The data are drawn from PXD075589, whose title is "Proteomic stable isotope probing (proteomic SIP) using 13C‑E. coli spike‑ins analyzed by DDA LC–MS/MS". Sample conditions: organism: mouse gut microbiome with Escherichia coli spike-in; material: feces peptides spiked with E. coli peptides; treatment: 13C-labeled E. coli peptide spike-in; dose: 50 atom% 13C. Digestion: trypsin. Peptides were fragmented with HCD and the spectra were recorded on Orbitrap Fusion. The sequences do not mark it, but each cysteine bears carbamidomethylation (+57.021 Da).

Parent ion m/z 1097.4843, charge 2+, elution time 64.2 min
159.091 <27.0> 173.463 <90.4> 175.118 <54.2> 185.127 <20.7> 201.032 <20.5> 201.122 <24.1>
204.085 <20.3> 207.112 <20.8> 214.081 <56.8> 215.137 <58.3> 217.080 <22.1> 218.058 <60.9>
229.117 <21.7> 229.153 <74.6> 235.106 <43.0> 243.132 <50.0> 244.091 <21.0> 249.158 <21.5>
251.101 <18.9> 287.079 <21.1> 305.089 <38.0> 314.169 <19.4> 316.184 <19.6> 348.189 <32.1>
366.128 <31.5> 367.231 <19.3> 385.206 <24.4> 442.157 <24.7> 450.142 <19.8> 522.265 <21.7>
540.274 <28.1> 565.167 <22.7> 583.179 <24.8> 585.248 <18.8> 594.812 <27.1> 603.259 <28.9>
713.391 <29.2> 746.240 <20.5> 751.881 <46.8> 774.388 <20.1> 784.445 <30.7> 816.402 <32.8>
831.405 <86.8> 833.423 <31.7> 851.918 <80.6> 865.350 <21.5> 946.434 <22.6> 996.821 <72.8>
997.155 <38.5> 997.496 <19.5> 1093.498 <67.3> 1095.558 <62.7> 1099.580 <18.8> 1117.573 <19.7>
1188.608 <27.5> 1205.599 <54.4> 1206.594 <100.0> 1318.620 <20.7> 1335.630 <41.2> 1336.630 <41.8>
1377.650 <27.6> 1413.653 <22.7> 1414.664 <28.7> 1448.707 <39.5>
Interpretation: GCSYDYIEIFDGPHHSSPL (99%)
Mods: only the fixed ones
Elemental formula: C98H136N24O32S
Bonds covered: 12 of 18
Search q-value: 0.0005
Precursor neutral mass: 2192.954 Da
Peptide ends: one end was not made by the enzyme
Residues whose order the peaks leave open: G1-C2, Y4-D5, E8-I9, P13-H14, H15-S16, P18-L19
Peak identities:
y2 +PL: 229.153
y3 +S: 316.184
y5 +HS: 540.274
y7 +PH: 774.388
y8 +G: 831.405
y9 +D: 946.434
y10 +F: 1093.498
y12 +EI: 1335.630
y13 +I: 1448.707
b2 +GC: 218.058
b3 +S: 305.089
b5 +YD: 583.179
b6 +Y: 746.240
y4-H2O: 385.206
y5-H2O: 522.265
b3-H2O: 287.079
b4-H2O: 450.142
b5-H2O: 565.167
int(SYD): 366.128
int(YDY): 442.157
y12 13C: 1336.630